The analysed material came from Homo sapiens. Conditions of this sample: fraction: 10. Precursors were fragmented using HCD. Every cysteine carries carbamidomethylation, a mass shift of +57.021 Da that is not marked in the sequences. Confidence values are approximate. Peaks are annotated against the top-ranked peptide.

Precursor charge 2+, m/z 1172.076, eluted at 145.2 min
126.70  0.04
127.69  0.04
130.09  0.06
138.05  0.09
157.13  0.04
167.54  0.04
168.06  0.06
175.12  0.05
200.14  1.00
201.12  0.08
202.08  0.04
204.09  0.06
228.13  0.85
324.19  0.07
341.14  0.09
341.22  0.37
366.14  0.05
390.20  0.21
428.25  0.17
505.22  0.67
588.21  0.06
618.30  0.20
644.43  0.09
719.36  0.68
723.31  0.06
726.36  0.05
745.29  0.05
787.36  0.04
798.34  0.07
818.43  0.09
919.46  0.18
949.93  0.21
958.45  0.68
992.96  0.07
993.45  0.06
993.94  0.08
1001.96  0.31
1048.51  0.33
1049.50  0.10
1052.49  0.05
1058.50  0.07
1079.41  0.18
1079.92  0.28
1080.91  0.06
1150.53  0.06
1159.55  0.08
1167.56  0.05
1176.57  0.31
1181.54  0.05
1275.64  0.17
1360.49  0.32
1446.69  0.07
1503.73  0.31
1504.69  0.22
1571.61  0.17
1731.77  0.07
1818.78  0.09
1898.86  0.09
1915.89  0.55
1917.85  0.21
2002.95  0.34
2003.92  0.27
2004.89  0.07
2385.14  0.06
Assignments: 390.20 [y3 +NEK], 505.22 [y4 +D], 618.30 [y5 +I], 719.36 [y6 +T], 818.43 [y7 +V], 919.46 [y8 +T], 1048.51 [y9 +E], 1176.57 [y10 +Q], 1275.64 [y11 +V], 1446.69 [y13 +GN], 1503.73 [y14 +G], 1915.89 [y18], 958.45 [y18^2+], 2002.95 [y19 +S], 1001.96 [y19^2+], 1058.50 [y20^2+ +I], 228.13 [b2 +NI], 341.22 [b3 +I], 428.25 [b4 +S], 1167.56 [b12], 130.09 [y1-17], 1159.55 [y10-17], 1898.86 [y18-17], 949.93 [y18-17^2+], 992.96 [y19-18^2+], 993.45 [y19-17^2+], 1049.50 [y20-18^2+], 324.19 [b3-17], 1150.53 [b12-17], 200.14 [a2], 201.12 [internal IS], 202.08 [internal SN]
Hits:
  NIISPSNNGGNVQETVTIDNEK, probability 99%
Formula: C96H159N29O39
Calculated mass: 2342.1350 Da
Protein's organism: Homo sapiens
Observed mass: 2342.137 Da